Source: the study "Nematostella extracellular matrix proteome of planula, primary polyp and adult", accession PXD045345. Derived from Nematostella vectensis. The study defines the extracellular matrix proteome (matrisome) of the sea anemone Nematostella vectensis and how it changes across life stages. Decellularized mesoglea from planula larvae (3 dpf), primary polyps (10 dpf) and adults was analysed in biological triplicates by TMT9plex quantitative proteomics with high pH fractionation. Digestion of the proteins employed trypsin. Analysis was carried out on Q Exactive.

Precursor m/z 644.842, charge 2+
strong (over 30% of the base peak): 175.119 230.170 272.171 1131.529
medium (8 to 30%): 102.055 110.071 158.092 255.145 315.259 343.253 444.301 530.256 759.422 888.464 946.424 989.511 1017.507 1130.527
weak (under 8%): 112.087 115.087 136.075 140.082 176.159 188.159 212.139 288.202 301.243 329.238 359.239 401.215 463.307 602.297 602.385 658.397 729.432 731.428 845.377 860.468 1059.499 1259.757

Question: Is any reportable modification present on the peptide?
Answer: Yes. Modification entry: a TMT 6/10/11-plex tag on the N-terminus.

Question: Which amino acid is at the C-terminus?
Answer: Arginine, written R.

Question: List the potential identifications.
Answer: [TMT6plex]-LTWEEEPR
Posterior probability: 0.99

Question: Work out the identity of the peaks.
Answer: 102.055: imm(E) | 112.087: imm(R-NH3) | 158.092: y1-NH3 | 175.119: y1 | 230.170: tag ion | 255.145: y2-NH3 | 272.171: y2 | 315.259: a1 | 343.253: b1 | 401.215: y3 | 444.301: b2 | 530.256: y4 | 602.385: a3 | 731.428: a4 | 759.422: b4 | 845.377: y6 | 860.468: a5 | 888.464: b5 | 946.424: y7 | 989.511: a6 | 1017.507: b6

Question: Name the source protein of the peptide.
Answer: PAS domain-containing protein (NEMVEDRAFT_v1g18790, A7T0G4), residues 90 to 97.

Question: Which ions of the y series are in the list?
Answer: y1, y2, y3, y4, y6 and y7.

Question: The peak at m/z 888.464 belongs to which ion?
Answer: The peak at m/z 888.464 is the ion b5, which here means the first 5 residues (LTWEE), charge 1+.